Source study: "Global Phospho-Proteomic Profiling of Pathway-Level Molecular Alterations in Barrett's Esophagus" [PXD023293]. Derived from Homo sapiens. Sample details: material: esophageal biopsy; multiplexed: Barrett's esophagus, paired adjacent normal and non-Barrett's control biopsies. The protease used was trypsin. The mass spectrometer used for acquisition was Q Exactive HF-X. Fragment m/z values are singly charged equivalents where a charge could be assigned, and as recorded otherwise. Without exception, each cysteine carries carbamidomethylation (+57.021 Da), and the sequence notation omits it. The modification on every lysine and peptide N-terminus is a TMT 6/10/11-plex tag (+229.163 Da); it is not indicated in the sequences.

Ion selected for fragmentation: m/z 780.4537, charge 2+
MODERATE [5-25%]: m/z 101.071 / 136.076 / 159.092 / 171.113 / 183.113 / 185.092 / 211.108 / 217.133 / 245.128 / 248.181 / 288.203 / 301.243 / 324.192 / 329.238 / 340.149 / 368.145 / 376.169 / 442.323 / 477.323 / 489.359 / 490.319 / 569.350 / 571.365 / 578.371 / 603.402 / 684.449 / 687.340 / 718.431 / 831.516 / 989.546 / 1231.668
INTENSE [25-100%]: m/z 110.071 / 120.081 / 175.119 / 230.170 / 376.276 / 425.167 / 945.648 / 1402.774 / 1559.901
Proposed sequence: VLELFQPSELR
P(correct): 0.99
Mods: only the fixed ones
Formula: C69[13C]4H119N16[15N]O20
Matched intensity: 49%
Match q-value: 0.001
From protein: Probable E3 ubiquitin-protein ligase HERC3 (HERC3, Q15034)
Organism: Homo sapiens
Order taken from the database: Q6-E9
Peak identities:
- imm. Q, 101.071
- imm. F, 120.081
- y1, 175.119
- cleaved tag, 230.170
- y2, 288.203
- a1, 301.243
- b1, 329.238
- b2, 442.323
- b3, 571.365
- b4, 684.449
- b5, 831.516
- y8, 989.546
- y10, 1231.668
- p, 1559.901